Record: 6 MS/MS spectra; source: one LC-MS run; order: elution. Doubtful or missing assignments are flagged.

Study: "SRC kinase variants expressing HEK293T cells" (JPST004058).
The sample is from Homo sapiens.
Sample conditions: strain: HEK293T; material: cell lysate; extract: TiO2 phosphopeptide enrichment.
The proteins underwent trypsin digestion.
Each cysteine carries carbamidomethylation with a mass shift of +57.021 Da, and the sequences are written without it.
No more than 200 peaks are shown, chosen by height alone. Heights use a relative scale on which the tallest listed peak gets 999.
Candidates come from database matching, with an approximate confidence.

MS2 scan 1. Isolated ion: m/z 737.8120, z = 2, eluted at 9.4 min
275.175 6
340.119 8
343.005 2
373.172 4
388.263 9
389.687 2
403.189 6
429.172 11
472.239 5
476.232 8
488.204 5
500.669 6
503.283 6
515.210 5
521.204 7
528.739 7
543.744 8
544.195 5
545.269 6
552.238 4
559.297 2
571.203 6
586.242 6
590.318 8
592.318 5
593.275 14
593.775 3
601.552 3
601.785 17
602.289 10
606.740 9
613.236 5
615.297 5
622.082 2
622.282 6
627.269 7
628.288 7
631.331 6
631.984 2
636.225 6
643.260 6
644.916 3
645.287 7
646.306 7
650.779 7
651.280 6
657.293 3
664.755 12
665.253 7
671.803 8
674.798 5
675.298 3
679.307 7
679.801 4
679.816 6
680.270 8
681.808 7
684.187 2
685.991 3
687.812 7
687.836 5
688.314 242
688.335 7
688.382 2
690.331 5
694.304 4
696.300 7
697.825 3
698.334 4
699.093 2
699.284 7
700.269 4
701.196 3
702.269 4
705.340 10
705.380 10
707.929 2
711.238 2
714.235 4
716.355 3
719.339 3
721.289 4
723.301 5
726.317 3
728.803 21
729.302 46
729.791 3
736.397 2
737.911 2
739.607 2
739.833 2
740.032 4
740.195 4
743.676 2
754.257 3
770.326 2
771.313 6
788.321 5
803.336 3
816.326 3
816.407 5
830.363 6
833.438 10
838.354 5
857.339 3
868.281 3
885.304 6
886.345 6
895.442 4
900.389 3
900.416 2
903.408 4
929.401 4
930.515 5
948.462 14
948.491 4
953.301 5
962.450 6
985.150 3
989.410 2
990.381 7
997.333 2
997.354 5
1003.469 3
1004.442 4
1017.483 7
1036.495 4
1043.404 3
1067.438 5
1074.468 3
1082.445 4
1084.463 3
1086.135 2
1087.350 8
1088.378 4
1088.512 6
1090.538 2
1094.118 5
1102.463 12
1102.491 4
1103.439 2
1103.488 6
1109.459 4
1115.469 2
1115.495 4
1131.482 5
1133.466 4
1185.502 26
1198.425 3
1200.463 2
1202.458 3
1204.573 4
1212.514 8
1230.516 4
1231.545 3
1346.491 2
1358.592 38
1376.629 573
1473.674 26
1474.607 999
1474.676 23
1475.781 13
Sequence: SSNAS(ph)DKDSDLQK 80%; else S(ph)SNASDKDSDLQK 10%; else SS(ph)NASDKDSDLQK 5%
What each peak is under the best match: 275.175 [y2], 388.263 [y3], 429.172 [b5-H3PO4], 503.283 [y4], 544.195 [b6-H3PO4], 590.318 [y5], 601.785 [y11-H3PO4 2+], 602.289 [y11-H3PO4 2+ iso1], 650.779 [y11 2+], 651.280 [y11 2+ iso1], 664.755 [b12 2+], 665.253 [b12 2+ iso1], 688.314 [y6-NH3], 694.304 [y12 2+], 705.340 [y6], 728.803 [prec-H2O 2+], 729.302 [prec-NH3 2+], 816.407 [y7-NH3], 833.438 [y7], 868.281 [b8-NH3], 885.304 [b8], 948.462 [y8], 1017.483 [y9-H3PO4], 1087.350 [b10], 1088.512 [y10-H3PO4], 1102.463 [b11-H3PO4], 1115.469 [y9], 1200.463 [b11], 1230.516 [b12-H3PO4], 1474.607 [prec]

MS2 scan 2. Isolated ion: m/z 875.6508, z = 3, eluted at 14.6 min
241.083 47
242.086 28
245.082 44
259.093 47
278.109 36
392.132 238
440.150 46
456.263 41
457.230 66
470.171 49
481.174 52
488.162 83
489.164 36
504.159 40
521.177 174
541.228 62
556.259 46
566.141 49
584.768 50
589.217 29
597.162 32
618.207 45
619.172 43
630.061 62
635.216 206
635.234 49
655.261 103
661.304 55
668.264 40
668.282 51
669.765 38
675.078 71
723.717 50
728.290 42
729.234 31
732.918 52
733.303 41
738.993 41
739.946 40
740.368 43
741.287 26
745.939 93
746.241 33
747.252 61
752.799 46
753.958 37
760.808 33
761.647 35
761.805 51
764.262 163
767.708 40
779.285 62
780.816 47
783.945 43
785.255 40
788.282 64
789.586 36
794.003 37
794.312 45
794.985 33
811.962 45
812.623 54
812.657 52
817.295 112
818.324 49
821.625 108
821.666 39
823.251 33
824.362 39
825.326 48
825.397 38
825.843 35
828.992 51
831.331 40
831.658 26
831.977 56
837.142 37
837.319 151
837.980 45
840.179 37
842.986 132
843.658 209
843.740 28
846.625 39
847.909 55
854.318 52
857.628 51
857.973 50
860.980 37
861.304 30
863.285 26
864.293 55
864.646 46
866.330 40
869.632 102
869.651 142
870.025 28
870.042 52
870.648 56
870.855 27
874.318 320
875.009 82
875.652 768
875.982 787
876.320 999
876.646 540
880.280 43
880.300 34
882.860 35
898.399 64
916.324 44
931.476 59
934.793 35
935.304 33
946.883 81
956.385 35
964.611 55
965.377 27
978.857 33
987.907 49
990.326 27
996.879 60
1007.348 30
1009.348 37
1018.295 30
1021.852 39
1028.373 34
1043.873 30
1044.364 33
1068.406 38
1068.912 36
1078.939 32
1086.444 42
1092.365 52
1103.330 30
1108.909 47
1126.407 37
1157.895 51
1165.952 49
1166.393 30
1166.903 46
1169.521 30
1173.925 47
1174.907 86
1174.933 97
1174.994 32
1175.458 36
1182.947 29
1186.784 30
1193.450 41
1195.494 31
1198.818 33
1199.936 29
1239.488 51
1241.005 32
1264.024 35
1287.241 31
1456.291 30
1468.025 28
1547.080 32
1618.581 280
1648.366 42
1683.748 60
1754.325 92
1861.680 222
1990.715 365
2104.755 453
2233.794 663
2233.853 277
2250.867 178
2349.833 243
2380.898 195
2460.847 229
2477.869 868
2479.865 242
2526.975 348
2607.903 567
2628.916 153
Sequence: ADRLEGDRS(ph)EGS(ph)GQENENEDEE 99%
What each peak is: 259.093 [y2-H2O], 392.132 [y3], 456.263 [b4], 457.230 [b8 2+], 488.162 [internal ENED], 489.164 [internal ENED iso1], 521.177 [y4], 556.259 [b10-H3PO4 2+], 584.768 [b11-H3PO4 2+], 635.216 [y5], 668.282 [b12-H3PO4 2+], 746.241 [y6-H2O], 760.808 [b14-H3PO4 2+], 764.262 [y6], 825.326 [b15-H3PO4 2+], 842.986 [prec-H3PO4 3+], 869.651 [prec-H2O 3+], 875.652 [prec 3+], 875.982 [prec 3+ iso1], 876.320 [prec 3+ iso2], 876.646 [prec 3+ iso3], 934.793 [y15 2+], 946.883 [b17-H3PO4 2+], 990.326 [y8-NH3], 1007.348 [y8], 1043.873 [b18-H2O 2+], 1068.406 [b19-H3PO4 2+], 1068.912 [b19-H3PO4 2+ iso1], 1108.909 [b19-NH3 2+], 1166.393 [b20-NH3 2+], 1166.903 [b20-NH3 2+ iso1], 1174.907 [b20 2+], 1618.581 [b14], 1861.680 [b16], 1990.715 [b17], 2104.755 [b18], 2233.794 [b19], 2250.867 [b20-H3PO4], 2460.847 [b21-NH3], 2477.869 [b21]

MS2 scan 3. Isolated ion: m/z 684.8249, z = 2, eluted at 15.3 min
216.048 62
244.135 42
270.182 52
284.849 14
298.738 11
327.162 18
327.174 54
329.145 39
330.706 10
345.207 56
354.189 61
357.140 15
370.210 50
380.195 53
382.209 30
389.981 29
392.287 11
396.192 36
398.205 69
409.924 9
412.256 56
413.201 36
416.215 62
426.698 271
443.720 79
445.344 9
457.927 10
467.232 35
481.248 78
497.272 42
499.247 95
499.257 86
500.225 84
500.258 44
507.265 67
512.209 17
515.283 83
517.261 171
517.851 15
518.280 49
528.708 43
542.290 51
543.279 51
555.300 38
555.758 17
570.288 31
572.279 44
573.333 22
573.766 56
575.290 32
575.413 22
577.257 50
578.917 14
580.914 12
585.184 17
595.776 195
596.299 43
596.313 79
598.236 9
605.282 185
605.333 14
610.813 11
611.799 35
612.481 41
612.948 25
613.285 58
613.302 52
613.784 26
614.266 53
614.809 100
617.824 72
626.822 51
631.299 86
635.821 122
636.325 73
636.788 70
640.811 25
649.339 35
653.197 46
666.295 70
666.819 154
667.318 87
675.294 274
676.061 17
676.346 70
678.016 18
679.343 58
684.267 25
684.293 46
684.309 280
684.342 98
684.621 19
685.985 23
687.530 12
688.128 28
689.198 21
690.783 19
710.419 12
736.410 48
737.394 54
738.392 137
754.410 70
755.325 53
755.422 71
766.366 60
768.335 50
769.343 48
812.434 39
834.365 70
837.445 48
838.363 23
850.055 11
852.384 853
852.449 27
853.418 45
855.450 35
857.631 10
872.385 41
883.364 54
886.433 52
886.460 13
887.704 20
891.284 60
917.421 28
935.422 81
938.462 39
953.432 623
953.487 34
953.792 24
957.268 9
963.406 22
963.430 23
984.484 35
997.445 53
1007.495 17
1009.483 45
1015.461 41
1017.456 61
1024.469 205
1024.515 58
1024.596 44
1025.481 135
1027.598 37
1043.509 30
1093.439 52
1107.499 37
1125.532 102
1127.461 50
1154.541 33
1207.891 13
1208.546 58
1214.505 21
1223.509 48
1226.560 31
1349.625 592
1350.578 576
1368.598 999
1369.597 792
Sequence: AATTATPAATTS(ph)PK 70%; else AATTATPAATT(ph)SPK 15%; else AATTATPAAT(ph)TSPK 15%
What each peak is under the best match: 327.162 [b4-H2O], 398.205 [b5-H2O], 416.215 [b5], 426.698 [y8 2+], 499.247 [b6-H2O], 512.209 [y4], 515.283 [y5-H3PO4], 517.261 [b6], 596.299 [b7-H2O], 605.282 [y12-NH3 2+], 666.295 [y6-H2O], 754.410 [y8-H3PO4], 755.325 [y7], 834.365 [y8-H2O], 852.384 [y8], 855.450 [y9-H3PO4], 935.422 [y9-H2O], 953.432 [y9], 1024.469 [y10], 1025.481 [y10 iso1], 1107.499 [y11-H2O], 1125.532 [y11], 1208.546 [y12-H2O], 1226.560 [y12]

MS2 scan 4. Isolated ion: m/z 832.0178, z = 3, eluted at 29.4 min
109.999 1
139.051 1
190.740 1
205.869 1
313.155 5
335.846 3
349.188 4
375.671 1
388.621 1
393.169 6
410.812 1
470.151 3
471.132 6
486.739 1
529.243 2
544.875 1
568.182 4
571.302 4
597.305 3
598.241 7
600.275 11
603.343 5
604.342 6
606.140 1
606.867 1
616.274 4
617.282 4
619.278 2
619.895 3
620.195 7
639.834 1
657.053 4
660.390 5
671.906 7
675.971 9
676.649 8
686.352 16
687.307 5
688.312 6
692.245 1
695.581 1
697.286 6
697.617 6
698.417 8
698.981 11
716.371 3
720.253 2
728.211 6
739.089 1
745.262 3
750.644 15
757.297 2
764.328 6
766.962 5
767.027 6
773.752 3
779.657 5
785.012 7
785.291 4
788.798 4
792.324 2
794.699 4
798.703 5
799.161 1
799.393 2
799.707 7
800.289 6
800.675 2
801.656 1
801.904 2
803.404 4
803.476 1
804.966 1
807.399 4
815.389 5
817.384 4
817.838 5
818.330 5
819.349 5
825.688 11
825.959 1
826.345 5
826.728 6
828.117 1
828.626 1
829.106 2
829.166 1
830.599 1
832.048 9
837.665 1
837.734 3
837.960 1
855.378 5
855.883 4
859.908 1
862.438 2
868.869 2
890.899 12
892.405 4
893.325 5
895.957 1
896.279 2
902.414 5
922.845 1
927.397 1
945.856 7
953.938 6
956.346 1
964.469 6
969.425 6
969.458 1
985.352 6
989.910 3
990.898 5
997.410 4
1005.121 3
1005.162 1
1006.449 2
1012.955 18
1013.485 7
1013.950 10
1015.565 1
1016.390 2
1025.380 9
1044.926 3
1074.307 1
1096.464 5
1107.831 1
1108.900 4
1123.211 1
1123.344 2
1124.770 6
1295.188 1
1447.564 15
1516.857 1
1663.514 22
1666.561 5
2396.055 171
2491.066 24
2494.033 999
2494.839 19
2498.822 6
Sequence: TGSGS(ph)PFAGNS(ph)PAREGEQDAASLK 40%; else TGS(ph)GSPFAGNS(ph)PAREGEQDAASLK 10%; else T(ph)GSGSPFAGNS(ph)PAREGEQDAASLK 5%
What each peak is under the best match: 616.274 [b7-H3PO4], 686.352 [y13 2+], 687.307 [b8-H3PO4], 757.297 [a8], 785.291 [b8], 788.798 [b15 2+], 826.345 [prec-NH3 3+], 855.378 [y16 2+], 855.883 [y16 2+ iso1], 890.899 [y17 2+], 945.856 [b18 2+], 956.346 [b10], 989.910 [b20-H3PO4 2+], 1012.955 [y19 2+], 1025.380 [b11-H3PO4], 1096.464 [y20 2+], 1108.900 [b22-H2O 2+], 1123.344 [b11], 1447.564 [b14], 2494.033 [prec]

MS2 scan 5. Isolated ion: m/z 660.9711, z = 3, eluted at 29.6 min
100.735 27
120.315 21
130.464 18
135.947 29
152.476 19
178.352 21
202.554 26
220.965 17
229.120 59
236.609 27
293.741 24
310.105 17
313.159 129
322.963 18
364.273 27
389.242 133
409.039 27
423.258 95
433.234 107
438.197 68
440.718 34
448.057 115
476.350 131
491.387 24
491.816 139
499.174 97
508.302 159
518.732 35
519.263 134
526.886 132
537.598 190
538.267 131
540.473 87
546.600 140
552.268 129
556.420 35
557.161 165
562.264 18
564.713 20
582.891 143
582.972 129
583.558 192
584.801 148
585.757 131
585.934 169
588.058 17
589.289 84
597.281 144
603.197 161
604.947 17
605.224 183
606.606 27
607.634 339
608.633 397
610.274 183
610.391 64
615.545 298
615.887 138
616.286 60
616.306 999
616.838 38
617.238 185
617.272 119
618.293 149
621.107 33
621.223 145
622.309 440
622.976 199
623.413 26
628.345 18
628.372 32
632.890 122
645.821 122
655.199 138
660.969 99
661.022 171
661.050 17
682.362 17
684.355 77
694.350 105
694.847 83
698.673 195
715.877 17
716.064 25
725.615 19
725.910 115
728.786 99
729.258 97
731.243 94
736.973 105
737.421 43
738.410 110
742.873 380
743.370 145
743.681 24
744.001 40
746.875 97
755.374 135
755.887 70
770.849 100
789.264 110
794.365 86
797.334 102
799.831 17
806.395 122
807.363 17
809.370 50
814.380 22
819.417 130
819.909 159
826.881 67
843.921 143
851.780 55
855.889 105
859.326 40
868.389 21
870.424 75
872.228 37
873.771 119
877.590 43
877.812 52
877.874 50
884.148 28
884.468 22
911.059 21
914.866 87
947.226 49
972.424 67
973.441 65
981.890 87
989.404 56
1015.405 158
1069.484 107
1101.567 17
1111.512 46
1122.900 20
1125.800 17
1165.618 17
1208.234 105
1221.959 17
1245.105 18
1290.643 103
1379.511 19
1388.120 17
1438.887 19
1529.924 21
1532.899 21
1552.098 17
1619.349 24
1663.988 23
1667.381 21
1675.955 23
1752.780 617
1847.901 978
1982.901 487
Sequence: EVTS(ph)PPPEEDRFQELK 75%; else EVT(ph)SPPPEEDRFQELK 10%
What each peak is under the best match: 229.120 [b2], 389.242 [y3], 645.821 [y10 2+], 660.969 [prec 3+], 694.350 [y11 2+], 694.847 [y11 2+ iso1], 742.873 [y12 2+], 743.370 [y12 2+ iso1], 868.389 [y14-NH3 2+], 1290.643 [y10], 1752.780 [y14]

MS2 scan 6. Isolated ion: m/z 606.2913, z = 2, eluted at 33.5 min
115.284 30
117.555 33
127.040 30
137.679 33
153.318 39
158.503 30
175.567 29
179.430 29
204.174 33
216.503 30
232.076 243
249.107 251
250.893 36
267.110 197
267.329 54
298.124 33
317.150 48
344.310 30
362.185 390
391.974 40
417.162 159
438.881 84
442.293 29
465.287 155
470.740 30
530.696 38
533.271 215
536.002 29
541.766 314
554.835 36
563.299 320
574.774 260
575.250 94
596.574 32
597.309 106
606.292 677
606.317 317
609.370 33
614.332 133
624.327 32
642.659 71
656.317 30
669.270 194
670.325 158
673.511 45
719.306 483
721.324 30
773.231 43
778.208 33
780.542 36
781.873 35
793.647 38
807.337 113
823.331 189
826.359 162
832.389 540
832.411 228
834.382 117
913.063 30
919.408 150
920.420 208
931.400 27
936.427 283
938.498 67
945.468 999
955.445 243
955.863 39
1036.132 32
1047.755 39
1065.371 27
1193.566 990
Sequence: EHLLSY(ph)LEK 95%
What each peak is: 267.110 [b2], 362.185 [b3-H2O], 541.766 [y8 2+], 606.292 [prec 2+], 719.306 [y5], 832.389 [y6], 936.427 [b7], 945.468 [y7]